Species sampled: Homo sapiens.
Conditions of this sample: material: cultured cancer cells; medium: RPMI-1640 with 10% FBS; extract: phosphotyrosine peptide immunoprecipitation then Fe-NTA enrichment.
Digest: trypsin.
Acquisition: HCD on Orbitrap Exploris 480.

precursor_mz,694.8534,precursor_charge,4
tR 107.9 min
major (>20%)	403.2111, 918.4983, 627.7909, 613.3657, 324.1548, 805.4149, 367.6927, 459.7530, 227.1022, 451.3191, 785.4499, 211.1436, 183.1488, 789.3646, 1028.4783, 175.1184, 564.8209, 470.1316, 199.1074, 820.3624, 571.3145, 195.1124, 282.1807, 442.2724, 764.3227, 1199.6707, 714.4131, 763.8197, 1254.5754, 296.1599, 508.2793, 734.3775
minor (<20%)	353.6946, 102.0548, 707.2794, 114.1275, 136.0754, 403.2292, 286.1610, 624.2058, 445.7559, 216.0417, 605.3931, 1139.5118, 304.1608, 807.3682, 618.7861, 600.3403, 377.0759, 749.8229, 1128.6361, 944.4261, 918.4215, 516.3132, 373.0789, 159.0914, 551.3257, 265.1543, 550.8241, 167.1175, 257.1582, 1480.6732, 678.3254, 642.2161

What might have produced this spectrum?
(tmtpro)-HEYALPLAPPEPEY(ph)ATPIVER
Match probability: 0.99

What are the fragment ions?
102.0548  imm(E)
136.0754  imm(Y)
167.1175  int PP-CO
175.1184  y1
183.1488  int LP-CO
195.1124  int PP
199.1074  int TP
211.1436  int LP
216.0417  imm(Y(ph))
227.1022  int PE
282.1807  int ALP
286.1610  b2^2
304.1608  y2
324.1548  int PPE
367.6927  b3^2
373.0789  int EY(ph)
403.2111  b4^2
403.2292  y3
442.2724  b1
459.7530  b5^2
470.1316  int PEY(ph)
508.2793  b6^2
516.3132  y4
564.8209  b7^2
571.3145  b2
600.3403  b8^2
613.3657  y5
618.7861  y10-H2O^2
627.7909  y10^2
642.2161  int PEY(ph)AT
714.4131  y6
734.3775  b3
785.4499  y7
789.3646  y13^2
805.4149  b4
918.4983  b5
1028.4783  y8
1128.6361  b7
1139.5118  y9-H2O
1199.6707  b8
1254.5754  y10
1480.6732  y12

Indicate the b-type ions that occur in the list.
b1, b2, b3, b4, b5, b6, b7 and b8.

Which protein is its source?
Discoidin, CUB and LCCL domain-containing protein 1 (DCBLD1, Q8N8Z6), residues 587 to 607.

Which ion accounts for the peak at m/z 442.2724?
m/z 442.2724, ion b1, the first residue (H), charge 1+.